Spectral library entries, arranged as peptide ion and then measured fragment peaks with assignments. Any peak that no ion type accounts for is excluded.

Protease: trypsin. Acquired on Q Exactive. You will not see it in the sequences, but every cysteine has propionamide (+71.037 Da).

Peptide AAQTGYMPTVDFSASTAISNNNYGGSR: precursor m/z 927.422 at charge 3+
101.072, 29 [Q immonium]; 115.087, 7 [a(2)];
120.081, 43 [F immonium]; 136.076, 21 [Y immonium];
143.082, 11 [b(2)]; 175.119, 18 [y(1)];
181.097, 8 [int(PT-H2O)]; 199.108, 7 [int(PT)];
200.103, 7 [int(AQ)]; 230.114, 10 [int(QT)];
235.109, 7 [int(FS)]; 271.140, 14 [b(3)];
322.139, 11 [int(TGY)]; 372.188, 11 [b(4)];
376.197, 22 [y(4)]; 413.203, 32 [int(PTVD)];
429.214, 8 [b(5)]; 539.259, 15 [y(5)];
560.275, 8 [int(PTVDF)]; 574.260, 10 [b(6)-H2O];
592.273, 20 [b(6)]; 647.305, 9 [int(PTVDFS)];
653.298, 12 [y(6)]; 705.302, 12 [b(7)-H2O];
706.294, 10 [b(7)-NH3]; 723.314, 23 [b(7)];
767.344, 16 [y(7)]; 881.387, 31 [y(8)];
951.393, 11 [y(9)-NH3]; 968.419, 100 [y(9)];
1064.476, 10 [y(10)-NH3]; 1081.505, 61 [y(10)];
1135.501, 10 [b(11)]; 1152.542, 32 [y(11)];
1253.593, 16 [y(12)]; 1340.621, 17 [y(13)]
Est. probability: 0.99

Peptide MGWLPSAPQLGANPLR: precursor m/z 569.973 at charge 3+
101.072, 9 [Q immonium]; 104.053, 11 [M immonium];
157.097, 6 [int(PS-CO)]; 159.092, 74 [W immonium];
167.082, 13 [int(PS-H2O)]; 171.113, 5 [int(LG)];
175.119, 22 [y(1)]; 183.150, 8 [int(LP-CO)];
185.092, 7 [int(PS)]; 189.070, 5 [b(2)];
198.124, 9 [int(PQ-CO)]; 211.144, 5 [int(LP)];
226.119, 50 [int(PQ)]; 238.119, 17 [int(PSA-H2O)];
242.150, 4 [int(QL)]; 244.109, 17 [int(GW)];
256.129, 14 [int(PSA)]; 288.202, 9 [y(2)];
339.203, 8 [int(PQL)]; 357.190, 5 [int(GWL)];
368.232, 13 [y(3)-NH3]; 370.211, 6 [int(QLGA)];
375.149, 48 [b(3)]; 385.256, 19 [y(3)];
460.238, 7 [a(4)]; 474.767, 12 [y(9)-NH3(2+)];
481.242, 11 [int(PSAPQ)]; 482.276, 6 [y(4)-NH3];
483.280, 28 [y(9)(2+)]; 488.233, 13 [b(4)];
499.298, 13 [y(4)]; 610.841, 5 [y(12)(2+)];
611.339, 5 [y(12)(2+) iso1]; 627.357, 100 [y(6)];
715.360, 7 [a(7)]; 725.344, 5 [b(7)-H2O];
740.441, 59 [y(7)]; 743.349, 12 [b(7)];
851.469, 12 [y(8)-NH3]; 868.499, 18 [y(8)];
965.554, 32 [y(9)]; 1123.620, 5 [y(11)]
Est. probability: 0.99

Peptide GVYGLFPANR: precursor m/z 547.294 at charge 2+
120.081, 48 [F immonium]; 129.103, 46 [a(2)];
136.076, 100 [Y immonium]; 141.103, 18 [int(PA-CO)];
143.118, 10 [int(GL-CO)]; 157.097, 11 [b(2)];
169.097, 9 [int(PA)]; 171.113, 7 [int(GL)];
175.119, 31 [y(1)]; 221.092, 20 [int(YG)];
283.140, 3 [int(PAN)]; 334.176, 12 [int(YGL)];
377.183, 6 [b(4)]; 440.229, 18 [y(4)-NH3];
457.252, 76 [y(4)]; 587.295, 5 [y(5)-NH3];
604.321, 59 [y(5)]; 717.406, 18 [y(6)];
774.427, 53 [y(7)]; 937.492, 25 [y(8)]
Est. probability: 0.99

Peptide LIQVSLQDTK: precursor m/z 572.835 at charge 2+
101.072, 47 [Q immonium]; 129.102, 38 [y(1)-H2O];
130.087, 14 [y(1)-NH3]; 147.113, 21 [y(1)];
199.181, 100 [a(2)]; 227.176, 25 [b(2)];
248.161, 28 [y(2)]; 355.237, 17 [b(3)];
363.188, 18 [y(3)]; 450.743, 19 [y(8)-H2O(2+)];
491.247, 21 [y(4)]; 691.363, 53 [y(6)];
790.436, 32 [y(7)]; 901.468, 40 [y(8)-NH3];
918.491, 35 [y(8)]
Est. probability: 0.99